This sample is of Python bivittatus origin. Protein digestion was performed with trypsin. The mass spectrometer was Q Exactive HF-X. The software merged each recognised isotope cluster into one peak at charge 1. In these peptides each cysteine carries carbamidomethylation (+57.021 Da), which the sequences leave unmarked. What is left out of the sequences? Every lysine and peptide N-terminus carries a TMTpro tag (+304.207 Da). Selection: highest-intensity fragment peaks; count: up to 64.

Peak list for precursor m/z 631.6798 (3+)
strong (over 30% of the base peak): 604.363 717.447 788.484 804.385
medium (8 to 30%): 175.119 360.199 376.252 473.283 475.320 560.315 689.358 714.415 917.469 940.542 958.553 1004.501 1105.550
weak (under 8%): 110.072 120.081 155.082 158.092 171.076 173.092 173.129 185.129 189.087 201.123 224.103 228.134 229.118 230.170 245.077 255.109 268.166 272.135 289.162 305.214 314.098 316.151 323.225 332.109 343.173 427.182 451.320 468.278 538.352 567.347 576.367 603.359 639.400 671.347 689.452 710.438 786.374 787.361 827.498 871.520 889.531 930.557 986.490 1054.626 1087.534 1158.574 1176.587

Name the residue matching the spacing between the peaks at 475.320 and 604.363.
A difference of 129.043 is observed; it matches glutamate (E), residue mass 129.043.

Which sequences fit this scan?
AVELATSLDESLANR
Assignment confidence: high

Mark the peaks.
175.119  y1
289.162  y2
360.199  y3
473.283  y4
560.315  y5
689.358  y6
804.385  y7
917.469  y8
1004.501  y9
1105.550  y10
1176.587  y11
376.252  b1
475.320  b2
604.363  b3
717.447  b4
788.484  b5
889.531  b6
158.092  y1-NH3
272.135  y2-NH3
343.173  y3-NH3
671.347  y6-H2O
786.374  y7-H2O
787.361  y7-NH3
986.490  y9-H2O
1087.534  y10-H2O
1158.574  y11-H2O
871.520  b6-H2O
958.553  b7-H2O
576.367  a3
689.452  a4
155.082  int AT-H2O
171.076  int TS-H2O
173.092  int AT
173.129  int SL-CO
185.129  int LA
189.087  int TS
201.123  int SL
229.118  int VE
245.077  int DE
314.098  int DES-H2O
316.151  int SLD
332.109  int DES
305.214  intact tag

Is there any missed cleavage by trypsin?
The peptide contains none.